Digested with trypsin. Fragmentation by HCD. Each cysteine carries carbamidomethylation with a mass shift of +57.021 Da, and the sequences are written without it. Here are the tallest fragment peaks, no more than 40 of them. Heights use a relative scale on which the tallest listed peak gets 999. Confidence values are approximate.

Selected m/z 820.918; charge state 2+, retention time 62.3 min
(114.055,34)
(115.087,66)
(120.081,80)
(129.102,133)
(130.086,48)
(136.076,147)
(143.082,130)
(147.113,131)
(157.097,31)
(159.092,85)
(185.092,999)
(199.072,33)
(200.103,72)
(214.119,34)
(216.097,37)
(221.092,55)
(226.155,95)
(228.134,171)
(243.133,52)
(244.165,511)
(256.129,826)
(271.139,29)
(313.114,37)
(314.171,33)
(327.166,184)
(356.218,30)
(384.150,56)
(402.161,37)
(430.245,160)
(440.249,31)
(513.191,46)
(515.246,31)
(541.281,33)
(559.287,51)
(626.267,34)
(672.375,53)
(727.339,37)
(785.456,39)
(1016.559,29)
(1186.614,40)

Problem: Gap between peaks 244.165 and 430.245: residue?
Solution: The interval measures 186.080 and matches tryptophan (W), residue mass 186.079.

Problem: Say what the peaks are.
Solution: 114.06 = b1+, 115.09 = int(AA-CO), 129.10 = y1-H2O+, 130.09 = y1-NH3+, 143.08 = int(AA), 147.11 = y1+, 157.10 = a2+, 159.09 = immonium W, 185.09 = b2+, 200.10 = int(AQ), 214.12 = int(AAA), 216.10 = int(QS), 226.16 = y2-H2O+, 228.13 = a3+, 243.13 = int(EL), 244.17 = y2+, 256.13 = b3+, 271.14 = int(AAQ), 314.17 = int(AEL), 327.17 = b4+, 356.22 = int(ELL), 402.16 = int(SNAE), 430.25 = y3+, 541.28 = y4-H2O+, 559.29 = y4+, 672.38 = y5+, 727.34 = b8+, 785.46 = y6+, 1186.61 = y10+

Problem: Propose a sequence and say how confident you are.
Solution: (ac)-AAAAQSNAELLEWPK (firm)

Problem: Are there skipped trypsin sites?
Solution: There are none.

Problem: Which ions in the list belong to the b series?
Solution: b1, b2, b3, b4 and b8.

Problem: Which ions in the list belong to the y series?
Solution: y1, y2, y3, y4, y5, y6 and y10.